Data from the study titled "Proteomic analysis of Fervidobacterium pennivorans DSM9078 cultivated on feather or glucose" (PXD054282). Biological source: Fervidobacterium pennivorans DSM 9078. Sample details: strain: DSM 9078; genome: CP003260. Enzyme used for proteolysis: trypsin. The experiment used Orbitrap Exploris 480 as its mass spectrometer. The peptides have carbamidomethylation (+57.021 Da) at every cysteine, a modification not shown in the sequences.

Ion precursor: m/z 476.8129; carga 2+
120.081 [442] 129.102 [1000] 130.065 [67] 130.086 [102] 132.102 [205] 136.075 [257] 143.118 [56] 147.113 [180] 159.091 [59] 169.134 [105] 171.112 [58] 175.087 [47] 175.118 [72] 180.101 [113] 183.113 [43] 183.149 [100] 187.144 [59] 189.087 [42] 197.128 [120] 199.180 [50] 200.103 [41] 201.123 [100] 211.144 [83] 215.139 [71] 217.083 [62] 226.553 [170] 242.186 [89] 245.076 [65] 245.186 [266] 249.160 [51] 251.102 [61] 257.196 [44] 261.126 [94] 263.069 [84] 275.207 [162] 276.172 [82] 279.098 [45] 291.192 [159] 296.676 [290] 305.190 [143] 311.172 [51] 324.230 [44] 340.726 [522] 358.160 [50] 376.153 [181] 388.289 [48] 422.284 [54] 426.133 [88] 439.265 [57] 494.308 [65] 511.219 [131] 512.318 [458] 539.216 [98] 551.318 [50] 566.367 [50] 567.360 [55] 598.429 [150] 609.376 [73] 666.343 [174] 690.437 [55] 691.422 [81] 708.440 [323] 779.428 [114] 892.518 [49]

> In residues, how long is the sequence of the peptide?
9 residues in total.

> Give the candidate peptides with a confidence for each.
1. LGVKNPVIL (0.98)

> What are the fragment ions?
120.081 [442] [?] 129.102 [1000] [?] 130.065 [67] [?] 130.086 [102] [?] 132.102 [205] [y1] 136.075 [257] [?] 143.118 [56] [a2] 147.113 [180] [?] 159.091 [59] [?] 169.134 [105] [?] 171.112 [58] [b2] 175.087 [47] [?] 175.118 [72] [?] 180.101 [113] [?] 183.113 [43] [?] 183.149 [100] [?] 187.144 [59] [?] 189.087 [42] [?] 197.128 [120] [?] 199.180 [50] [?] 200.103 [41] [?] 201.123 [100] [?] 211.144 [83] [?] 215.139 [71] [?] 217.083 [62] [?] 226.553 [170] [?] 242.186 [89] [a3] 245.076 [65] [?] 245.186 [266] [y2] 249.160 [51] [?] 251.102 [61] [?] 257.196 [44] [?] 261.126 [94] [?] 263.069 [84] [?] 275.207 [162] [?] 276.172 [82] [?] 279.098 [45] [?] 291.192 [159] [?] 296.676 [290] [b6-NH3^2+] 305.190 [143] [b6^2+] 311.172 [51] [internal NPV] 324.230 [44] [?] 340.726 [522] [?] 358.160 [50] [?] 376.153 [181] [?] 388.289 [48] [?] 422.284 [54] [?] 426.133 [88] [?] 439.265 [57] [internal VKNP] 494.308 [65] [b5-H2O] 511.219 [131] [?] 512.318 [458] [b5] 539.216 [98] [?] 551.318 [50] [?] 566.367 [50] [?] 567.360 [55] [?] 598.429 [150] [?] 609.376 [73] [b6] 666.343 [174] [?] 690.437 [55] [?] 691.422 [81] [?] 708.440 [323] [b7] 779.428 [114] [?] 892.518 [49] [?]

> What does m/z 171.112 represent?
The peak at m/z 171.112 is b2: the first 2 residues (LG), charge 1+.

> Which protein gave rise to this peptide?
Lon protease (lon, H9UA14), residues 438 to 446.

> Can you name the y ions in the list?
y1 and y2.